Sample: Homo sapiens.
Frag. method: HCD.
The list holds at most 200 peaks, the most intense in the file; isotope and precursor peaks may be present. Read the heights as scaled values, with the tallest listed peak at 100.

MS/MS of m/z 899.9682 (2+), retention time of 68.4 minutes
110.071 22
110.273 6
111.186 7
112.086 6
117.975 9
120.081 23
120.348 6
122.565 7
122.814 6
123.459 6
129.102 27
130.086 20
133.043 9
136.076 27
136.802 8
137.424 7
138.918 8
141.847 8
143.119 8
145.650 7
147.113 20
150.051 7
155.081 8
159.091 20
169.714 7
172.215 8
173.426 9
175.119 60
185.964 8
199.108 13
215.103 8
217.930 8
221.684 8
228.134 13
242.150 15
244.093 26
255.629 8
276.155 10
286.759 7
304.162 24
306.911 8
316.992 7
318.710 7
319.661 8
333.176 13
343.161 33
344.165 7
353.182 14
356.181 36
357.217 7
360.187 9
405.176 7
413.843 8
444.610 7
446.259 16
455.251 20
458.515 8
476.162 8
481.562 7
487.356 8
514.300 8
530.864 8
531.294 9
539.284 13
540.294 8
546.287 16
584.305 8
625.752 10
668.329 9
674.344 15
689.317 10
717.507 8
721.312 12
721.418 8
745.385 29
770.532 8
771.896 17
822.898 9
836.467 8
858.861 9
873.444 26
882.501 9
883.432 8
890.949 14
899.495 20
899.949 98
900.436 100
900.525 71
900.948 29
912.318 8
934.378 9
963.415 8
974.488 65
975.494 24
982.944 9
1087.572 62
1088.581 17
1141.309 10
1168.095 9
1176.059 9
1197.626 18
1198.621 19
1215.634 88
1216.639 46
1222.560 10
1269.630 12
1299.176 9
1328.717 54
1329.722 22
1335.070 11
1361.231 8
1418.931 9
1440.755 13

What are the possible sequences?
1. GAVDQIQLTQAQLEER (very high)

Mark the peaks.
175.119 is y1, 304.162 is y2, 546.287 is y4, 674.344 is y5, 745.385 is y6, 873.444 is y7, 974.488 is y8, 1087.572 is y9, 1215.634 is y10, 1328.717 is y11, 228.134 is b3, 343.161 is b4, 584.305 is b6, 1197.626 is y10-H2O, 112.086 is imm(R-NH3), 344.165 is b4+i, 975.494 is y8+i, 1088.581 is y9+i, 1198.621 is y10-H2O+i, 1216.639 is y10+i, 1329.722 is y11+i

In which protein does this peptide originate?
Caveolae-associated protein 1 (CAVIN1, Q6NZI2), residues 63 to 78.